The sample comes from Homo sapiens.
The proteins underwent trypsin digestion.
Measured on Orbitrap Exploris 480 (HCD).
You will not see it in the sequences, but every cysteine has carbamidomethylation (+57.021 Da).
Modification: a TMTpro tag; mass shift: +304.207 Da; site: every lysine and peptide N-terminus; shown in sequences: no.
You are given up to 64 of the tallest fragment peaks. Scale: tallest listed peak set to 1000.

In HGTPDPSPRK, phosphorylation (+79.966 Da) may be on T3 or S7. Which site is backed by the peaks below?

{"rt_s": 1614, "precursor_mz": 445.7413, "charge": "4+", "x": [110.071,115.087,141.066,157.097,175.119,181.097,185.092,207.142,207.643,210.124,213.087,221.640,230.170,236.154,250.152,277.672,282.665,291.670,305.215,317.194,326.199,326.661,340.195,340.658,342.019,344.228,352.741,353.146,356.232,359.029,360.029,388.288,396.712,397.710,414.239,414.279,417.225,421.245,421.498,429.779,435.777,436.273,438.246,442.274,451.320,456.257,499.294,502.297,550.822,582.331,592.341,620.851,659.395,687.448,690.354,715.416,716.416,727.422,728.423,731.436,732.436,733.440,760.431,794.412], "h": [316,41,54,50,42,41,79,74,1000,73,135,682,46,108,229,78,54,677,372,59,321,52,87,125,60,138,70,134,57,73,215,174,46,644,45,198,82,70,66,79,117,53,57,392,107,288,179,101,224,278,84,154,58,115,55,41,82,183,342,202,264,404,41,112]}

The signal assigned to b3(2+) at 340.658, y6(2+) at 502.297 and y7(2+) at 550.822 is compatible with T3 and not with S7. Site = T3; peptide = HGT(+79.97)PDPSPRK.

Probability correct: 99%
Labelled peaks:
  110.071 Imm-H
  157.097 internal PS-CO
  185.092 internal PS
  213.087 internal PD
  221.640 b1(2+)
  250.152 b2(2+)
  291.670 b3-H3PO4(2+)
  305.215 tag ion
  340.195 b4-H3PO4(2+)
  340.658 b3(2+)
  344.228 y3-NH3(2+)
  352.741 y3(2+)
  397.710 b5-H3PO4(2+)
  414.279 a1
  421.245 prec-H3PO4(4+)
  421.498 prec-H3PO4(4+) M+1
  435.777 y5-H2O(2+)
  436.273 y5-NH3(2+)
  438.246 internal PSPR
  442.274 b1
  451.320 y1
  499.294 b2
  502.297 y6(2+)
  550.822 y7(2+)
  582.331 b3-H3PO4
  592.341 y8-H3PO4(2+)
  620.851 y9-H3PO4(2+)
  687.448 y3-NH3
  794.412 b5-H3PO4